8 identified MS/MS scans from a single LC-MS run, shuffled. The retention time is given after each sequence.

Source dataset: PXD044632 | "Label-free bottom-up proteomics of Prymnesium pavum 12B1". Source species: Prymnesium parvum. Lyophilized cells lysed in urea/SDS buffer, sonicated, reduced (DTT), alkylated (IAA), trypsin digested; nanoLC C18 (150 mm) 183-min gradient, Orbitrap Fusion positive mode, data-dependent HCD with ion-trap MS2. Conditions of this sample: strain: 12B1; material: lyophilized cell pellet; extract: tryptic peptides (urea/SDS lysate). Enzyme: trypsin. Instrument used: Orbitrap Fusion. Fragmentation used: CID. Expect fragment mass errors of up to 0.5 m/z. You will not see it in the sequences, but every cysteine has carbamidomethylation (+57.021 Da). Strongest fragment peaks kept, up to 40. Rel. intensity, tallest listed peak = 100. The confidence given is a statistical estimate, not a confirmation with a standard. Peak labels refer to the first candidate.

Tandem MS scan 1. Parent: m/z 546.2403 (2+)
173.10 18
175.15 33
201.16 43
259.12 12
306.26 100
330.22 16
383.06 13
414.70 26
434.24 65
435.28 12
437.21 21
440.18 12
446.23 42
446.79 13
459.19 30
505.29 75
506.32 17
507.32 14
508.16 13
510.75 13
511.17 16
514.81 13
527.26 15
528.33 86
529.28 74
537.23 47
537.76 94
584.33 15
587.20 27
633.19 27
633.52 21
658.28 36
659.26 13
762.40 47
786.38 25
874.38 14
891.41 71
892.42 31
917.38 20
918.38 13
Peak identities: a2 (173.10), y1 (175.15), b2 (201.16), y2 (306.26), b3 (330.22), y3 (434.24), y3 13C (435.28), y7^2 (446.23), b4 (459.19), y4 (505.29), y4 13C (506.32), y8^2 (510.75), precursor-18^2 (537.23), b5 (587.20), b6 (658.28), b6 13C (659.26), y6 (762.40), b7 (786.38), y7-17 (874.38), y7 (891.41), y7 13C (892.42), b8 (917.38), b8 13C (918.38)
Ranked matches: {"AEEEQAQMR": "very strong"}
Eluted at 14.5 min

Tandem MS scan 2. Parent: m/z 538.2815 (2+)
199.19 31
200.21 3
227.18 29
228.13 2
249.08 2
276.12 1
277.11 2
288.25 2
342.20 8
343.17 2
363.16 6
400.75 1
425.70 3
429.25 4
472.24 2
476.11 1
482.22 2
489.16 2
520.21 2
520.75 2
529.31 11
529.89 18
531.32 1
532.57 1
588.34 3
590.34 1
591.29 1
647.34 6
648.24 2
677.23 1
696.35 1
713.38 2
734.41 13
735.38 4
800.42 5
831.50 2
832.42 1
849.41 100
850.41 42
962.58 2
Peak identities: a2 (199.19), b2 (227.18), y2 (276.12), b3 (342.20), y3 (363.16), y8^2 (425.70), b4 (429.25), y9^2 (482.22), precursor-18^2 (529.31), y6 (647.34), y6 13C (648.24), b7 (713.38), y7 (734.41), y7 13C (735.38), b8 (800.42), y8-18 (831.50), y8 (849.41), y8 13C (850.41), y9 (962.58)
Ranked matches: {"LIDSGNLSEK": "very strong"}
Eluted at 39.3 min

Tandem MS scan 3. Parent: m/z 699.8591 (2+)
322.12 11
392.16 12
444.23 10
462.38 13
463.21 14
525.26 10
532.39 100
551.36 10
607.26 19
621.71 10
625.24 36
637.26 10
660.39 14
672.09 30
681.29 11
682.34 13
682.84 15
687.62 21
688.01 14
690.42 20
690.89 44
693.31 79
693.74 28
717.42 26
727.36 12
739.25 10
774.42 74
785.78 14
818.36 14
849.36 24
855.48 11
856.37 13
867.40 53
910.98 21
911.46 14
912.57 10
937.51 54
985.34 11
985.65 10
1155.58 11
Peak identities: y2 (322.12), b5-18 (444.23), b5 (462.38), y4 (532.39), b6-18 (607.26), b6 (625.24), y6 (660.39), b7 (682.34), precursor-18^2 (690.89), y7 (717.42), b8 (739.25), y8 (774.42), b10-18 (849.36), b10 (867.40), y9 (937.51), y11 (1155.58)
Ranked matches: {"GVSFAYGGGAPLFR": "very strong"}
Eluted at 95.2 min

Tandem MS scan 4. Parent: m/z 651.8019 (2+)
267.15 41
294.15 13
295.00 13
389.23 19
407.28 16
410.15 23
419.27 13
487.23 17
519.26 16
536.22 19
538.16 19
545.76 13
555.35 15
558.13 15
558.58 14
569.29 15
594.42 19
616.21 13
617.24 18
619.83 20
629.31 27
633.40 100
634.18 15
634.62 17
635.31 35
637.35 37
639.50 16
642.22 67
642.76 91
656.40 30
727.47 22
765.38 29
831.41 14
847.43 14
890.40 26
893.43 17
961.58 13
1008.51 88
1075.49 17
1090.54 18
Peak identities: a2 (267.15), y2 (294.15), b2 (295.00), y3-18 (389.23), y3 (407.28), b3 (410.15), y4-17 (519.26), y4 (536.22), b4 (538.16), y5 (637.35), precursor-18^2 (642.76), y6 (765.38), y7 (893.43), y8 (1008.51)
Ranked matches: {"FFDQQTELM[Oxidation]K": "very strong"}
Eluted at 60.4 min

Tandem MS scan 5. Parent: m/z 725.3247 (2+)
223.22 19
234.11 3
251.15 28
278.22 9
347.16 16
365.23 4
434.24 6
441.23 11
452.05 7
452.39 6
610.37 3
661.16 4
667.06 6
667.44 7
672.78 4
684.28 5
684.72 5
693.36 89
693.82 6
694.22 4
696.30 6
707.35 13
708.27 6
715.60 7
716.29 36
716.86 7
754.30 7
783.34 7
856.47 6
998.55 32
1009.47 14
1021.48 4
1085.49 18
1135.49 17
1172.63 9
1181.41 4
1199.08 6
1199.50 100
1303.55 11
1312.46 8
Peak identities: a2 (223.22), b2-17 (234.11), b2 (251.15), y2 (278.22), b3-18 (347.16), b3 (365.23), b4-18 (434.24), y3 (441.23), b4 (452.39), y5 (667.44), b6 (696.30), precursor-18^2 (716.29), y6 (754.30), b7 (783.34), y8 (998.55), b9 (1009.47), y9 (1085.49), b10 (1172.63), y10-18 (1181.41), y10 (1199.50), b11 (1303.55), y11 (1312.46)
Ranked matches: {"HINSPM[Oxidation]SPEYMK": "very strong"}
Eluted at 35.1 min

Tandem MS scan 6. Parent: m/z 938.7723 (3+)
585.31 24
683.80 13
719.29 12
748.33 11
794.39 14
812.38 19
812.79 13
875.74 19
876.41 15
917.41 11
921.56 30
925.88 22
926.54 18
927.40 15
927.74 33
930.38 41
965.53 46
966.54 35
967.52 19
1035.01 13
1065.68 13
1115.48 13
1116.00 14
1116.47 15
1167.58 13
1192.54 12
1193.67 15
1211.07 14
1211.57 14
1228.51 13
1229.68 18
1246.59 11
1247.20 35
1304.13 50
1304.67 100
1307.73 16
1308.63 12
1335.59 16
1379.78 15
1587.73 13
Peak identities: y5 (585.31), b12^2 or b19-18^3 (683.80), b13^2 (719.29), y6 (748.33), b16^2 (875.74), b17^2 (925.88), y8 (965.53), y8 13C (966.54), b10 or b20^2 (1115.48), y10 (1192.54), y21^2 (1211.07), b11-17 (1211.57), b11 or b22^2 (1228.51), y22^2 (1246.59), y11 (1307.73), y11 13C (1308.63)
Ranked matches: {"AHDASEYQNVIHAADQVGCYPELVK": "very strong"}
Eluted at 90.3 min

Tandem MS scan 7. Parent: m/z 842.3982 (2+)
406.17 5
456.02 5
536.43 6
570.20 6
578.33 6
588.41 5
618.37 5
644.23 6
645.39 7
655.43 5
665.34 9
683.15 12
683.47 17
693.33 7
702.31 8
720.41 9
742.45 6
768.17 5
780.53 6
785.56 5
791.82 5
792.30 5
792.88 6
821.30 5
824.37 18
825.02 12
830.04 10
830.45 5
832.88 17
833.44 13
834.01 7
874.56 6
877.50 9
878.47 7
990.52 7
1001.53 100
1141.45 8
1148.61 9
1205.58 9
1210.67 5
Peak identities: b5 (536.43), y6 (588.41), a6 (655.43), b6-18 (665.34), b6 (683.47), y7-17 (702.31), y14^2 (720.41), b7 (780.53), y10 (1001.53), y11 (1148.61), y12 (1205.58)
Ranked matches: {"IMFSGFPANMGEAGVR": "very strong"}
Eluted at 99.7 min

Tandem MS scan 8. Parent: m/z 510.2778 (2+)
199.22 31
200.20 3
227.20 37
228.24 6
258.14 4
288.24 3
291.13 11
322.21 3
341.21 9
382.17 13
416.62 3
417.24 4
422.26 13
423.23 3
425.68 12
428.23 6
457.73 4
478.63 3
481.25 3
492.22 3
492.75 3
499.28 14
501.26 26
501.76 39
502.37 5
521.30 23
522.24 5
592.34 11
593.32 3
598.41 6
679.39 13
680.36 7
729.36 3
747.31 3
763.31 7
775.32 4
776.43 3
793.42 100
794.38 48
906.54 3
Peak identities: a2 (199.22), b2 (227.20), y3 (291.13), b3 (341.21), y4 (422.26), y4 13C (423.23), b4 (428.23), b5-18 (481.25), b5 (499.28), precursor-18^2 (501.76), y5 (521.30), y5 13C (522.24), y6 (592.34), y6 13C (593.32), b6 (598.41), y7 (679.39), y7 13C (680.36), b7 (729.36), y8-18 (775.32), y8 (793.42), y8 13C (794.38), y9 (906.54)
Ranked matches: {"LLNSAVMSGK": "very strong"}
Eluted at 46.9 min